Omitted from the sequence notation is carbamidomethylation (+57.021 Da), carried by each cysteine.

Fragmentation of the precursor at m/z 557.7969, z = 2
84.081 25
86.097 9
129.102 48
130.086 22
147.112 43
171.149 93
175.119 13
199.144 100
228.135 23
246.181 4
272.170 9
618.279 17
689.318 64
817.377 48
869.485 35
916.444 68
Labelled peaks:
  175.119 y1 +R
  618.279 y5
  689.318 y6 +A
  817.377 y7 +Q
  916.444 y8 +V
  199.144 b2 +VV
  171.149 a2
  228.135 int(VQ)
Leading candidate: VVVQAEQGER
Confidence: 0.99
Theoretical neutral mass: 1113.5778 Da
Precursor mass error: +1.3 ppm
Intensity explained: 69%
Bond coverage: 5 of 9
Organism: Pseudomonas putida
Precursor neutral mass: 1113.579 Da

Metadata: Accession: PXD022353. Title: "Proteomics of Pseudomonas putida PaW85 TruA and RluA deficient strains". Origin (species): Pseudomonas putida KT2440. Recorded for this sample: strain: PaW85 (KT2440 isogenic); material: whole cells; genotype: rluA deletion; medium: M9 glucose + casamino acids; time: mid-log phase. Enzyme: trypsin. Note that the instrument was LTQ Orbitrap XL.